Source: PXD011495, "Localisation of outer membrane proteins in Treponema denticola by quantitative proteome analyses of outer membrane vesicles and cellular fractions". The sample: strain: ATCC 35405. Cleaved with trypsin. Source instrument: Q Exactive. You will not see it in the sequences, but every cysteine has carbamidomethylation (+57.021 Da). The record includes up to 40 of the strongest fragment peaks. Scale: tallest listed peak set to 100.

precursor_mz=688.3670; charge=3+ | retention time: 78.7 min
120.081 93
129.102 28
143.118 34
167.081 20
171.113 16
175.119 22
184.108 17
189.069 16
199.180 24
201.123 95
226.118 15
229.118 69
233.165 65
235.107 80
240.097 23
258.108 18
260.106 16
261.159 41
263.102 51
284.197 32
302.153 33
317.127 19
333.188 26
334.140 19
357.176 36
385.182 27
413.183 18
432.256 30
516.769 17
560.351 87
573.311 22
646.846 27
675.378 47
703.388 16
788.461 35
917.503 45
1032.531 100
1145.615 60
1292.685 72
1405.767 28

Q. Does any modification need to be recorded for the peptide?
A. Nope.

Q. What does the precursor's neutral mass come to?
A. Computed: 2062.079 Da. Method: (m/z − 1.00728) × 3.

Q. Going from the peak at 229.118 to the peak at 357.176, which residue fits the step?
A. The interval measures 128.058 and matches glutamine (Q), residue mass 128.059.

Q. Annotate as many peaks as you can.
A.
* 175.119 = y1 +R
* 333.188 = y3 +AS
* 432.256 = y4 +V
* 560.351 = y5 +K
* 675.378 = y6 +D
* 788.461 = y7 +I
* 917.503 = y8 +E
* 1032.531 = y9 +D
* 516.769 = y9^2
* 1145.615 = y10 +I
* 573.311 = y10^2
* 1292.685 = y11 +F
* 646.846 = y11^2
* 1405.767 = y12 +I
* 703.388 = y12^2
* 229.118 = b2 +VE
* 357.176 = b3 +Q
* 201.123 = a2
* 143.118 = int(GI-CO)
* 171.113 = int(GI)
* 189.069 = int(MG)
* 233.165 = int(IF-CO)
* 240.097 = int(EQ-H2O)
* 258.108 = int(EQ)
* 260.106 = int(QM)
* 261.159 = int(IF)
* 284.197 = int(GII)
* 302.153 = int(MGI)
* 317.127 = int(QMG)
* 120.081 = F immonium

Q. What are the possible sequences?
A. VEQMGIIFIDEIDKVASR - 0.99

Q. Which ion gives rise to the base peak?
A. mz=1032.531; ion=y9; description=the last 9 residues (DEIDKVASR), charge 1+

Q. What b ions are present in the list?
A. b2 and b3.